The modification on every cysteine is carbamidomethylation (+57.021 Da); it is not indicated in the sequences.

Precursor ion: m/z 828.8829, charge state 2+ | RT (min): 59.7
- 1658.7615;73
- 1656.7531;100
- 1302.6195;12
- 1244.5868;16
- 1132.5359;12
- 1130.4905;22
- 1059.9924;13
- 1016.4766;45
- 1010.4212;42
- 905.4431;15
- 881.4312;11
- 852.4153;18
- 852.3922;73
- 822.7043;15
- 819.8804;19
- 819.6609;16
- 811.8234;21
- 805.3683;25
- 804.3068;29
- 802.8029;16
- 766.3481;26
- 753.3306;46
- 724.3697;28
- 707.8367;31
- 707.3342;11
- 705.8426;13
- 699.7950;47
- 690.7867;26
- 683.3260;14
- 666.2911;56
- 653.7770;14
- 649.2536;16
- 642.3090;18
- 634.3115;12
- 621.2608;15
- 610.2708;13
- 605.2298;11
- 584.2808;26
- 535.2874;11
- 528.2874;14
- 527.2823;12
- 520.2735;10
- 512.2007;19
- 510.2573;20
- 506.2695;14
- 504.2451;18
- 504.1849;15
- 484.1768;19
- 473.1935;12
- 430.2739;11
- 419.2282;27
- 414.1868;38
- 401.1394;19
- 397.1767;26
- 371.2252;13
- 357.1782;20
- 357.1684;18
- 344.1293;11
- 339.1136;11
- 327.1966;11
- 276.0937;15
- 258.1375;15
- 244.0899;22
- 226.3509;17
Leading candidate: NEIGLDYVSCSPFR [near certain]
Modified residues: only the fixed ones | Formula: C72H109N19O24S | Precursor error: -6.1 ppm | Share of listed intensity explained: 33% | Bonds covered: 8 of 13 | Precursor neutral mass: 1655.751 Da | Residues the ladder does not order: N1-E2, G4-L5, S11-R14
Identified fragments: b2 at 244.09, b3 at 357.18, b4-NH3 at 397.18, y4 at 506.27, b5-NH3 at 510.26, b5 at 527.28, b6 at 642.31, y5 at 666.29, y12++ at 707.33, y6 at 753.33, b7 at 805.37, prec-H2O++ at 819.88, y7 at 852.39, y9 at 1130.49, prec at 1656.75

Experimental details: Cleaved with trypsin.